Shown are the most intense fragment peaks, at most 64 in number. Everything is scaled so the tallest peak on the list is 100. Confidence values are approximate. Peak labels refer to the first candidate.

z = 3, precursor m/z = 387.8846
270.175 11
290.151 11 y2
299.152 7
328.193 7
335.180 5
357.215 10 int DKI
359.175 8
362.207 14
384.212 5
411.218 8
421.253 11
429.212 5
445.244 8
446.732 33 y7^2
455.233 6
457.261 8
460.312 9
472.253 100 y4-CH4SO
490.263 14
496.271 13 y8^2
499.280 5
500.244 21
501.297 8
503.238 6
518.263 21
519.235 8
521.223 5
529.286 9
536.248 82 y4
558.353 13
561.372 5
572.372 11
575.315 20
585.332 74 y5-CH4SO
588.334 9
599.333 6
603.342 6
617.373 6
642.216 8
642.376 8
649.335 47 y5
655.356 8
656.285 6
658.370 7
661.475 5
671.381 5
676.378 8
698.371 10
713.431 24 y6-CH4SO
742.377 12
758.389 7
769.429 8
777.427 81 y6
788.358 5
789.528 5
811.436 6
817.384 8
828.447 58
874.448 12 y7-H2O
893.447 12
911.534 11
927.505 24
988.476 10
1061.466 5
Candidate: GLVDKIM(ox)VDR, fairly confident
Chemical formula: C49H88N14O16S
Calculated monoisotopic mass: 1160.6223 Da
Observed mass: 1160.632 Da
Order taken from the database: G1-L2, M7-V8, D9-R10

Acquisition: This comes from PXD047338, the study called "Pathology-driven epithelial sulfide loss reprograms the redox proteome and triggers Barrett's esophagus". Taxon: Homo sapiens. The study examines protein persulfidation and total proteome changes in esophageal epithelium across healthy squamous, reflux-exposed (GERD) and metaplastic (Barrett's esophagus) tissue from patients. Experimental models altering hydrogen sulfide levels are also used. Conditions of this sample: material: esophageal biopsy. The digest was prepared with trypsin. For these measurements the instrument was timsTOF Pro 2.